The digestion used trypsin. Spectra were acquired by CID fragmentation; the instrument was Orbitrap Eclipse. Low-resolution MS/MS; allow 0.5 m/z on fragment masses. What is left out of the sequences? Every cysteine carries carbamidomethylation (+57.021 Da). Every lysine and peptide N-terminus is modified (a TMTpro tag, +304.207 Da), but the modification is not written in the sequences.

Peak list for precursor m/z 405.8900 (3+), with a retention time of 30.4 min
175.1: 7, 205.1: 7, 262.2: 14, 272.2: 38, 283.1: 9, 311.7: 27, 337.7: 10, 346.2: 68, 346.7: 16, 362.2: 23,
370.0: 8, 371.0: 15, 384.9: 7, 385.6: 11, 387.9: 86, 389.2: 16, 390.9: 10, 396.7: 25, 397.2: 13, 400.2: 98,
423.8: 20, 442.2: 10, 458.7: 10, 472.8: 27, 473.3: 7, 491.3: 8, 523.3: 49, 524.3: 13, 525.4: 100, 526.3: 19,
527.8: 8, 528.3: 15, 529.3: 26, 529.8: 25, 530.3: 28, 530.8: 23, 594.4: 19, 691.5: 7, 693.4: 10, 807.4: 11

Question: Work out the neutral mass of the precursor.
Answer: Subtract 1.00728 from the m/z and multiply the result by 3: 1214.648 Da.

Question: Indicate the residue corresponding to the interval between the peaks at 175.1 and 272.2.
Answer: The observed gap, 97.1, agrees with the residue mass of proline (P), 97.1.

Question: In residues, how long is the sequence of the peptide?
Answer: Residues: 8.

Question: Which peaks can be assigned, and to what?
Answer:
- 175.1: y1 +R
- 272.2: y2 +P
- 205.1: y3^2 +H
- 523.3: y4 +N
- 262.2: y4^2
- 691.5: y6 +PA
- 346.2: y6^2
- 362.2: b1 +G
- 525.4: b2 +Y
- 693.4: b4 +PA
- 807.4: b5 +N
- 472.8: b6^2 +H
- 594.4: a3 or y5
- 400.2: p-18^3
- 524.3: y4 M+1
- 526.3: b2 M+1

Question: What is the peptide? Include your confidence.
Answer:
1. GYPANHPR, probability 99%

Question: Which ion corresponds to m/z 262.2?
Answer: m/z 262.2, ion y4^2, the last 4 residues (NHPR), charge 2+.

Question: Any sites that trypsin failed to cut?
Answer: No site was missed.